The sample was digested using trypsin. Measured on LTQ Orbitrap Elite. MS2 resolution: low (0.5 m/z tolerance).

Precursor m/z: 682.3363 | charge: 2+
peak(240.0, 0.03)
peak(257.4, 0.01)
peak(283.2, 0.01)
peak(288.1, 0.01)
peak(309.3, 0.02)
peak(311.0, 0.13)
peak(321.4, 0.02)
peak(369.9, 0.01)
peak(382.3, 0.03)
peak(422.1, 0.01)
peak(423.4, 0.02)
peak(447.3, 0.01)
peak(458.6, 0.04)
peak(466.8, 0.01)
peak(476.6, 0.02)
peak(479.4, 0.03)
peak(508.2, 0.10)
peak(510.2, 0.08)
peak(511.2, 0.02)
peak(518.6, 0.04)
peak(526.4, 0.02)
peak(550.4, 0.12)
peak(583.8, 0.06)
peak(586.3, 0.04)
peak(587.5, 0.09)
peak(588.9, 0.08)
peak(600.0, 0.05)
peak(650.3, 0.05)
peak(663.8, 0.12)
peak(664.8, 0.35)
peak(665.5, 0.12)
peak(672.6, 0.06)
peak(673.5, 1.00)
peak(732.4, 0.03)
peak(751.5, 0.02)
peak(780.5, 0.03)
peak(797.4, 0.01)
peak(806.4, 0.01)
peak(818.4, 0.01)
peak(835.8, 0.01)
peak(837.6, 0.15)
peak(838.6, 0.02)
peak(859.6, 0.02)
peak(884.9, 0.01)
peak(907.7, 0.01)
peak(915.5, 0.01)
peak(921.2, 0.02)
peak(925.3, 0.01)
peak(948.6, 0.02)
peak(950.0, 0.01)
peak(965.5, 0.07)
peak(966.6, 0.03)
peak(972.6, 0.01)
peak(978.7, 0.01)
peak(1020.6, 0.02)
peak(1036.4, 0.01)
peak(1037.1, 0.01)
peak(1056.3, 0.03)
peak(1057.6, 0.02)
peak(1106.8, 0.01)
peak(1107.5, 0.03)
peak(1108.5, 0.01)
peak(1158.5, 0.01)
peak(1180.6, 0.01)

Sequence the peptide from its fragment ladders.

A precursor at m/z 682.3363 with charge 2+ means a neutral mass of 1362.658 Da.

y series, reading in from the C-terminus, initial value water plus a proton (19.018):
y(n) 479.4: +460.4 = an unassigned stretch
y(n) 550.4: +71.0 = A
y(n) 665.5: +115.1 = D
y(n) 780.5: +115.0 = D
y(n) 837.6: +57.1 = G
y(n) 965.5: +127.9 = K/Q
y(n) 1107.5: +142.0 = perhaps A + A
Final y -> MH+: 256.2 = perhaps K/Q + K/Q

What the steps support is [gap 256.2][gap 142.0](K/Q)GDDA[gap 460.4]; they leave the rest open.

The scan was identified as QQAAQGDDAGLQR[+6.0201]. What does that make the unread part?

256.2 Da is QQ, whose residues add up to 256.117.
142.0 Da is AA, whose residues add up to 142.074.
460.4 Da is GLQR[+6.0201], whose residues add up to 460.285.
Total: 1362.658 Da calculated, 1362.658 Da from the precursor.

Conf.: high
Annotation: b2-NH3 = 240.0 | b3-NH3 = 311.0 | b4-NH3 = 382.3 | y4 = 479.4 | b5-NH3 = 510.2 | b5-NH3 M+1 = 511.2 | y5 = 550.4 | y6 = 665.5 | parent-H2O++ = 673.5 | y7 = 780.5 | y8 = 837.6 | y8 M+1 = 838.6 | y9-NH3 = 948.6 | y9 = 965.5 | y9 M+1 = 966.6 | y11 = 1107.5 | y11 M+1 = 1108.5